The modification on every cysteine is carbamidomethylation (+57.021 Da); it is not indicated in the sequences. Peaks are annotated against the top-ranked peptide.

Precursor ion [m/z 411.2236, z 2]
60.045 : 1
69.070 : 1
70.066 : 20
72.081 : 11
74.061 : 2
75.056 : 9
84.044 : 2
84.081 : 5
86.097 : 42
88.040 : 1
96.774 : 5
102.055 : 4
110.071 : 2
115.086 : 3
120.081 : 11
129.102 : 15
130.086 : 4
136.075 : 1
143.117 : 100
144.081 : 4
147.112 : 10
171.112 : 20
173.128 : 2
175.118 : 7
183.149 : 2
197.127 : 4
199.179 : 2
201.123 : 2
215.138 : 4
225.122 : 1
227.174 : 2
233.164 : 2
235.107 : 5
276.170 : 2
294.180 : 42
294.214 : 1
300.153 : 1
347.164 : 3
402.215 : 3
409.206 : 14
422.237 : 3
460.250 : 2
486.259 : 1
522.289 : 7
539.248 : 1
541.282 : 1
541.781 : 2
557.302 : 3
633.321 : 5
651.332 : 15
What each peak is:
y1 147.112
y2 294.180
y3 409.206
y4 522.289
y5 651.332
b2 171.112
b3 300.153
y1-H2O 129.102
y1-NH3 130.086
y2-H2O 276.170
y5-H2O 633.321
a2 143.117
precursor-H2O 2+ 402.215
immonium E-H2O 84.044
immonium K-NH3 84.081
immonium L/I 86.097
immonium E 102.055
immonium F 120.081
Likeliest peptide: GIELN(+0.98)FK (confidence 0.99)
PTMs: deamidation on N5
Chemical formula: C38H60N8O12
Precursor error: -0.5 ppm
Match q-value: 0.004

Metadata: Proteins were proteolysed with trypsin. The mass spectrometer used was Q Exactive, with HCD as the fragmentation method.